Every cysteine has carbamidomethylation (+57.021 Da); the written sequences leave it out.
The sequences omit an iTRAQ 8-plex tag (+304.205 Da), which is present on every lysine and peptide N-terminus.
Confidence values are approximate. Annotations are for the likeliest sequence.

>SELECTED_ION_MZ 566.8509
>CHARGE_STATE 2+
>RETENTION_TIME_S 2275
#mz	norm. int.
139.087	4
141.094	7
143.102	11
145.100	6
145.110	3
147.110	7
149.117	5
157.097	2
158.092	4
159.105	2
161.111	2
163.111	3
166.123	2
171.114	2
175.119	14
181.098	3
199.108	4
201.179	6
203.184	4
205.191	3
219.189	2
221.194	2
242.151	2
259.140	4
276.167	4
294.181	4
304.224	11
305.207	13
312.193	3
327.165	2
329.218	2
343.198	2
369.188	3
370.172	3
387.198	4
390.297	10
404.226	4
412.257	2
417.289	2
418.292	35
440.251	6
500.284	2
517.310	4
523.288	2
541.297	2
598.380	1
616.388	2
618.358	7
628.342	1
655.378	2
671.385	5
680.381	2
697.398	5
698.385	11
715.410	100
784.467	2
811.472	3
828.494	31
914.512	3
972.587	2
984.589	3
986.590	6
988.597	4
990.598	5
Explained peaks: 158.09 -> y1-NH3; 171.11 -> internal PT-CO; 175.12 -> y1; 181.10 -> internal PT-H2O; 199.11 -> internal PT; 242.15 -> internal LQ; 259.14 -> y2-NH3; 276.17 -> y2; 294.18 -> internal PTL-H2O; 312.19 -> internal PTL; 343.20 -> internal TLQ; 387.20 -> y3-NH3; 404.23 -> y3; 440.25 -> internal PTLQ; 500.28 -> y4-NH3; 517.31 -> y4; 541.30 -> internal PTLQT; 618.36 -> y5; 697.40 -> y6-H2O; 698.39 -> y6-NH3; 715.41 -> y6
Interpretation: IPTLQTR
Match confidence: confident
Modifications: only the fixed ones; Chemical formula: C43[13C]7H89N14[15N]O14; Theoretical neutral mass: 1131.6919 Da; Cleavages seen: 6 of 6; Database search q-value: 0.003; Species: Sus scrofa; Measured neutral mass: 1131.687 Da; Order not shown by the fragments: none

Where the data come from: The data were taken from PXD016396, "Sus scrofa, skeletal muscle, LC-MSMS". Source organism: Sus scrofa domesticus. Muscle lysed in SDS/urea buffer with PMSF, reduced with TCEP, alkylated with iodoacetamide, trypsin digested, iTRAQ 8-plex labelled, pooled and fractionated; nano-LC-MS/MS on an Orbitrap instrument. Sample conditions: run type: fraction series; strain: Duroc x Landrace x Large White crossbred; material: longissimus dorsi skeletal muscle; multiplexed diets: control (1.31% lysine), lysine deficiency (0.83% lysine), lysine rescue, pooled reference; fraction: 10. The enzyme used for digestion was trypsin. The spectra come from Orbitrap Fusion, and fragmentation was by HCD.